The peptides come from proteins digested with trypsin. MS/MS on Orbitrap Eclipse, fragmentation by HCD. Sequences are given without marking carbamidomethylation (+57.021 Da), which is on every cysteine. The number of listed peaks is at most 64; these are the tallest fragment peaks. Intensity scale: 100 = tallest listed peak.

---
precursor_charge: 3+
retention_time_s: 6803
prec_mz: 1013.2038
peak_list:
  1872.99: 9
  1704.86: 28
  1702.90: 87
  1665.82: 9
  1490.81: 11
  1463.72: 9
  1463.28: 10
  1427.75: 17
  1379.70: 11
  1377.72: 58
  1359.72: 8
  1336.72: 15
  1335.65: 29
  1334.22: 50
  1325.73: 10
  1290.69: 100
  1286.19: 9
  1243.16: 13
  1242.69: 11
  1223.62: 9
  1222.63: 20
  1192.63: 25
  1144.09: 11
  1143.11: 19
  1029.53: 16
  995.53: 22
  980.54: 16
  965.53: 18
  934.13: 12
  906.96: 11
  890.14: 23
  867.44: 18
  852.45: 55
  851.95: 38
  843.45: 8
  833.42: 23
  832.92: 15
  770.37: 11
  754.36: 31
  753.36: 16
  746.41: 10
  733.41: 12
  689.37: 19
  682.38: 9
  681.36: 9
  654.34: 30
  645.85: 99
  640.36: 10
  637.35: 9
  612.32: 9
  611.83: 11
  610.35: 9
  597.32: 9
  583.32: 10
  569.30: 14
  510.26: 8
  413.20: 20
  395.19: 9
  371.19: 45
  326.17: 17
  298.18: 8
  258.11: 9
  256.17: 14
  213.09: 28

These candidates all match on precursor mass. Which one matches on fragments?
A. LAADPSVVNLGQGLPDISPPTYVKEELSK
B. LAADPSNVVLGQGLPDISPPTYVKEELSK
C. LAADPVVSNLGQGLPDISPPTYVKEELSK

Answer: A
Matching the b and y ions to the spectrum gives 21 for A, 18 for B and 19 for C.

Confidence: 0.99
Ions assigned: 1290.69: y11 | 645.85: y11++ | 1702.90: y15 | 1377.72: y12 | 852.45: y15++ isotope | 1334.22: y25++ | 371.19: b4 | 851.95: y15++ | 654.34: b7 | 213.09: internal DP | 1192.63: y22++ | 995.53: y8 | 1222.63: b13 | 413.20: internal PDIS | 1143.11: y21++ | 689.37: y12++ | 867.44: b9 | 326.17: internal LPD | 1029.53: y19++ | 980.54: b10 | 256.17: b3 | 733.41: y6 | 1490.81: y13 | 1325.73: y25-NH3++ | 1872.99: y17 | 597.32: y10++ | 258.11: internal AAD | 637.35: y11-NH3++ | 610.35: internal PSVVNL | 843.45: y15-NH3++ | 298.18: internal ISP | 1359.72: y12-H2O